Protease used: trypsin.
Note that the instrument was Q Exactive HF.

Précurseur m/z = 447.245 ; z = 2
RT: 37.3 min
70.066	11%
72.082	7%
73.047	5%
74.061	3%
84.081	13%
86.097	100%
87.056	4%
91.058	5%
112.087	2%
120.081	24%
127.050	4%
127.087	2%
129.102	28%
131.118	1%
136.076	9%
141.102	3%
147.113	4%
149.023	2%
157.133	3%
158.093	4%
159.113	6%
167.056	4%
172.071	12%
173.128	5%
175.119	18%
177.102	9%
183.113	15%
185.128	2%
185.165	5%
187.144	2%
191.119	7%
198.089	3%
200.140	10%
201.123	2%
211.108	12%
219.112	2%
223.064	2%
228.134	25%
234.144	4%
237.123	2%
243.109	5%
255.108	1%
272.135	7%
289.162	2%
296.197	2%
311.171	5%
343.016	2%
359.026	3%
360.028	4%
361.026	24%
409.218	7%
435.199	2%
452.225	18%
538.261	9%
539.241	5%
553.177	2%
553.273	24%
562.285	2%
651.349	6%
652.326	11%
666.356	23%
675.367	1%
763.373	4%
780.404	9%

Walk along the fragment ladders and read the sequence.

Precursor m/z = 447.245, charge = 2+, neutral mass = 892.475 Da.

y ladder from the C-terminus, baseline water + proton = 19.018:
y1 175.119: +156.101 = R
y2 289.162: +114.043 = N
y3 452.225: +163.063 = Y
y4 553.273: +101.048 = T
y5 666.356: +113.083 = L/I
y6 780.404: +114.048 = N
Spacing between the final y ion and MH+: 113.08 = L/I

Matched peptide: LNLTYNR. Calculated mass: 892.477 Da. The masses do not tell L from I, so that choice is not read from the ladders.

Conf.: 99%
Marked peaks: 175.119 y1, 289.162 y2, 452.225 y3, 553.273 y4, 666.356 y5, 780.404 y6, 228.134 b2, 158.093 y1-17, 272.135 y2-17, 435.199 y3-17, 763.373 y6-17, 211.108 b2-17, 200.140 a2, 74.061 imm. T, 86.097 imm. L/I, 87.056 imm. N, 112.087 imm. R-17, 136.076 imm. Y